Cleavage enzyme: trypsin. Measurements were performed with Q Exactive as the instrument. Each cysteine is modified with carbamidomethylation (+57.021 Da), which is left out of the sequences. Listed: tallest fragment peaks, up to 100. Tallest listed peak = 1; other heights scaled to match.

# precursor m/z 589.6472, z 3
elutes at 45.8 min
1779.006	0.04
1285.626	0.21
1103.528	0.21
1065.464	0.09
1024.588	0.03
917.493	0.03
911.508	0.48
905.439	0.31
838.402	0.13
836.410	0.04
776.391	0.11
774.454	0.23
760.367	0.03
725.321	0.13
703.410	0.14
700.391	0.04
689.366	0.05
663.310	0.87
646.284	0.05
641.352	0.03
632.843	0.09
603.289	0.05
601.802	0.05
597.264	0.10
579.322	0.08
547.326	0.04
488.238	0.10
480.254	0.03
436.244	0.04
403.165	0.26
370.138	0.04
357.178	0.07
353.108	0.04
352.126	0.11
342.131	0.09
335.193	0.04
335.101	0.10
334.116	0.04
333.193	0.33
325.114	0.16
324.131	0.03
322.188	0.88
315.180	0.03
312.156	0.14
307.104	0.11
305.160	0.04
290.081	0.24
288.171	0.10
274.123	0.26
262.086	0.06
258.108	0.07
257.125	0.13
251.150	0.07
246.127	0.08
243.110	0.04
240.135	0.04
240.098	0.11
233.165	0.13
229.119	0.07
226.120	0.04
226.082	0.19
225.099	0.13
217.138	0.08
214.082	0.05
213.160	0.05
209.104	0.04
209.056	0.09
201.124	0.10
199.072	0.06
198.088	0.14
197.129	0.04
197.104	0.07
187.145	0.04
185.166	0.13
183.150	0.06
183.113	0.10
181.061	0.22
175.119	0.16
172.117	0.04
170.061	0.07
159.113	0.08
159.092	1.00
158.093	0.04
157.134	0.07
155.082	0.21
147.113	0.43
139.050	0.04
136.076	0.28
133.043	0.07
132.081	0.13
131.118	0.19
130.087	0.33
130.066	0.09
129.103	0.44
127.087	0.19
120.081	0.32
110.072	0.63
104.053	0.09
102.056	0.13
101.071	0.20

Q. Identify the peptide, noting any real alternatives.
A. QNGSVEQIHAGVTLWK (99%)

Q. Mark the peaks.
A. 101.071: a1 | 102.056: imm(E) | 110.072: imm(H) | 129.103: y1-H2O | 130.087: y1-NH3 | 147.113: y1 | 159.092: imm(W) | 225.099: b2-H2O | 226.082: b2-NH3 | 243.110: b2 | 315.180: y2-H2O | 333.193: y2 | 357.178: int VEQ | 370.138: b4-NH3 | 488.238: b9-H2O++ | 547.326: y4 | 597.264: b6-H2O | 601.802: b12-H2O++ | 632.843: y11-NH3++ | 641.352: y11++ | 703.410: y6 | 725.321: b7-H2O | 774.454: y7 | 838.402: b8-H2O | 911.508: y8 | 1024.588: y9 | 1103.528: b11-H2O
Another precursor seems to contribute: ICEIPEDFR (2+, m/z 589.78): 175.119: y1 | 274.123: b2 | 322.188: y2 | 403.165: b3 | 663.310: y5 | 776.391: y6 | 905.439: y7 | 1065.464: y8